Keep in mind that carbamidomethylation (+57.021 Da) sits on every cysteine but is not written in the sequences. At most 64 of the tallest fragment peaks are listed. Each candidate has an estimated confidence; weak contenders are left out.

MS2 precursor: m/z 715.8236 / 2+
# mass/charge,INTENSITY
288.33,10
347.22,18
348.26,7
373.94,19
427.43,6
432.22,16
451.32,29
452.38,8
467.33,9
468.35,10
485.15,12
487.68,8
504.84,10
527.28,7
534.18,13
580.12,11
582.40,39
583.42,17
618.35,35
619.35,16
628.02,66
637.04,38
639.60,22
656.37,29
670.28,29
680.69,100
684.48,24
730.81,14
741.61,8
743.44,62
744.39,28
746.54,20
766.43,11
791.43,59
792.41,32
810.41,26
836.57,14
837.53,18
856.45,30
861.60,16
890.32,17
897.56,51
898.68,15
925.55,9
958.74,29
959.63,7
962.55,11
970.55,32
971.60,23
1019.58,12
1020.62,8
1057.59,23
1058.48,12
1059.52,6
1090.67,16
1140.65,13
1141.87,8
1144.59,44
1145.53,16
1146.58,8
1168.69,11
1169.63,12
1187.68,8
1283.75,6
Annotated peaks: 897.56 -> y7, 1057.59 -> y8, 534.18 -> y4 or b4, 898.68 -> y7 13C, 1058.48 -> y8 13C
Assignment: ILM(ox)CPEHETER
Confidence: probable
Other candidates: none close
Elemental formula: C58H95N17O21S2; Theoretical neutral mass: 1429.6330 Da; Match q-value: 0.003; Protein's organism: Homo sapiens

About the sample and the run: This one is from Homo sapiens. The sample: strain: SKOV3; material: cell lysate; health: ovarian cancer; treatment: CDIPTOSP RNA bait; extract: RNA pulldown, in-gel digest. Proteins were proteolysed with trypsin. MS instrument: LTQ Orbitrap Velos. Fragment masses are of low resolution, good to about 0.5 m/z.